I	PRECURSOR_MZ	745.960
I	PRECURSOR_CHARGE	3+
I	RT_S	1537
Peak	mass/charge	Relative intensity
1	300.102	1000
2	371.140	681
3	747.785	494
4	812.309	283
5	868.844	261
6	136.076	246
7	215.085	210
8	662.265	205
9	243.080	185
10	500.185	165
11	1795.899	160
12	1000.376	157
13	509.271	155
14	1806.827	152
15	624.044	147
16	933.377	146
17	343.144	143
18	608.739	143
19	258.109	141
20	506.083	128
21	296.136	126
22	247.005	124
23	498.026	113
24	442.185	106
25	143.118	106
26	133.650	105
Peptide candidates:
1. C(pyrocam)VGAELEYDSEHSDWHGFD (40%)
Peak annotations: 136.076 is immonium Y | 215.085 is a(2) | 243.080 is b(2) | 258.109 is GAE internal | 300.102 is b(3) | 343.144 is a(4) | 371.140 is b(4) | 500.185 is b(5) | 608.739 is y(10)(2+) | 747.785 is y(12)(2+) | 812.309 is y(13)(2+) | 868.844 is y(14)(2+) | 933.377 is y(15)(2+) | 1000.376 is y(8)

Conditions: The origin of the sample is Homo sapiens. Recorded for this sample: strain: HEK293T; material: recombinant protein purified from conditioned medium; genotype: wild type; protein: FBN1 N-terminal fragment. Protease for the digest: trypsin. Tandem mass spectra were obtained on Q Exactive by means of HCD fragmentation.